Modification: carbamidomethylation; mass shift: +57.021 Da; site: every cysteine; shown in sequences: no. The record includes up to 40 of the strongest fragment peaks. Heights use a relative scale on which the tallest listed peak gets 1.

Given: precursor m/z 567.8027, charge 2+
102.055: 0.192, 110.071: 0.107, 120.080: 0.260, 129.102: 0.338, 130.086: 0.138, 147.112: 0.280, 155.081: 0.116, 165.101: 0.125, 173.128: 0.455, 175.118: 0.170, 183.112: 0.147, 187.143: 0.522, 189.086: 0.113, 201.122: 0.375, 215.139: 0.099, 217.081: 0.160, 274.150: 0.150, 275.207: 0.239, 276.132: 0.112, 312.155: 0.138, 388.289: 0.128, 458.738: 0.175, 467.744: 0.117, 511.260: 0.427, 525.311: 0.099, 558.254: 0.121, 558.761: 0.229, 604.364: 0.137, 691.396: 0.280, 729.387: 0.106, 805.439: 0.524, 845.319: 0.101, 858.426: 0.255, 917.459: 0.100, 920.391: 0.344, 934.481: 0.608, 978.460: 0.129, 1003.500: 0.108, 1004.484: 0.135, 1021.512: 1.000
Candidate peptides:
* LSENSSEIKK [99%]
Modified residues: none
Formula: C47H83N13O19
Monoisotopic mass: 1133.5928 Da
Precursor error: -1.7 ppm
Bond coverage: 8 of 9
From protein: Vacuolar protein sorting-associated protein 8 homolog (VPS8, Q8N3P4)
Organism: Homo sapiens
Precursor neutral mass: 1133.591 Da
Ions assigned: 147.112 -> y(1) +K; 275.207 -> y(2) +K; 388.289 -> y(3) +I; 604.364 -> y(5) +SE; 691.396 -> y(6) +S; 805.439 -> y(7) +N; 934.481 -> y(8) +E; 467.744 -> y(8)^2; 1021.512 -> y(9) +S; 511.260 -> y(9)^2; 201.122 -> b(2) +LS; 129.102 -> y(1)-18; 130.086 -> y(1)-17; 917.459 -> y(8)-17; 458.738 -> y(8)-18^2; 1003.500 -> y(9)-18; 1004.484 -> y(9)-17; 183.112 -> b(2)-18; 312.155 -> b(3)-18; 173.128 -> a(2); 189.086 -> int(SE-28); 217.081 -> int(SE); 102.055 -> imm(E)

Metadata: Source species: Homo sapiens. Peptides were generated by digestion with trypsin. Fragmented by HCD.